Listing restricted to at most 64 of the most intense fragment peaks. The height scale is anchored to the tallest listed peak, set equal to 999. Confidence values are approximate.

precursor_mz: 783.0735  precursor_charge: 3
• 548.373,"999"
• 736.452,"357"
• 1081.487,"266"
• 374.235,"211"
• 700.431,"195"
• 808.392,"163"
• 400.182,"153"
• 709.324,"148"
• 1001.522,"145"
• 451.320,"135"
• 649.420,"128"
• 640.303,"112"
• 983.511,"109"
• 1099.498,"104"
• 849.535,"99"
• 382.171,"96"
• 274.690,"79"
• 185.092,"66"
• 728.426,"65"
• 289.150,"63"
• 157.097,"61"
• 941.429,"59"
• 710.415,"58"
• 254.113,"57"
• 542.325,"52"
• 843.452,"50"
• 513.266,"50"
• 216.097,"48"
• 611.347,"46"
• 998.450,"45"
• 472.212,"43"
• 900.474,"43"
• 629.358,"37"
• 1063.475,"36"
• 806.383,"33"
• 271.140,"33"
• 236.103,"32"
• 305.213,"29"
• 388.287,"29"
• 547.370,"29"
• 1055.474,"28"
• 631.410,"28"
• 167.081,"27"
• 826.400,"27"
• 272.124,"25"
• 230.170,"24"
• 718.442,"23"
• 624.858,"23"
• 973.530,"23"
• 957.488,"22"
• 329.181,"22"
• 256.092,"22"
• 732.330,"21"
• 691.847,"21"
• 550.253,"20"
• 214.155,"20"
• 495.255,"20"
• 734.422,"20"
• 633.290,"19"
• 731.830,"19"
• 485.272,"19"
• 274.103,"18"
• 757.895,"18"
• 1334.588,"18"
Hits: {"[TMTpro]-S[Phospho]PASVN[Deamidated]GTPSSQLSTPK[TMTpro]": "fairly confident"}
Mods: a TMTpro tag on the N-terminus, phosphorylation on S1, deamidation on N6 and a TMTpro tag on K17 | Precursor error: +0.9 ppm | Intensity explained: 74% | Bonds covered: 11 of 16 | Organism: Homo sapiens | Observed mass: 2346.199 Da
Interpreted peaks:
internal PS-CO 157.097
internal PS-H2O 167.081
internal PS 185.092
internal SQ 216.097
internal N[Deamidated]GT-H2O 256.092
internal VN[Deamidated]G 272.124
internal N[Deamidated]GT 274.103
y2++ 274.690
cleaved tag 305.213
internal SQL 329.181
internal PSSQ 400.182
y1+ 451.320
b1+ 472.212
internal PSSQL 513.266
b3-H3PO4+ 542.325
y2+ 548.373
y9++ 624.858
b4-H3PO4+ 629.358
y3-H2O+ 631.410
b3+ 640.303
y3+ 649.420
b4-H2O+ 709.324
y4-H2O+ 718.442
b5-H3PO4+ 728.426
y4+ 736.452
b5-H2O+ 808.392
b5+ 826.400
b6-H3PO4+ 843.452
y5+ 849.535
b7-H3PO4+ 900.474
b6+ 941.429
b7+ 998.450
b8-H3PO4+ 1001.522
b8-H2O+ 1081.487
b8+ 1099.498

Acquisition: This one is from Homo sapiens. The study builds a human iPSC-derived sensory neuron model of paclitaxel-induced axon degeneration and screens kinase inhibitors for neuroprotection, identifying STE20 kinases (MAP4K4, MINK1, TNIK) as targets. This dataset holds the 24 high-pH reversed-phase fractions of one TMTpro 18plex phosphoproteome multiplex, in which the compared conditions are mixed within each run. Experimental condition: run type: fraction series; extract: Fe-NTA phosphopeptide enrichment; fraction: 16. The protease used was trypsin. Instrument and fragmentation method: Orbitrap Ascend, HCD.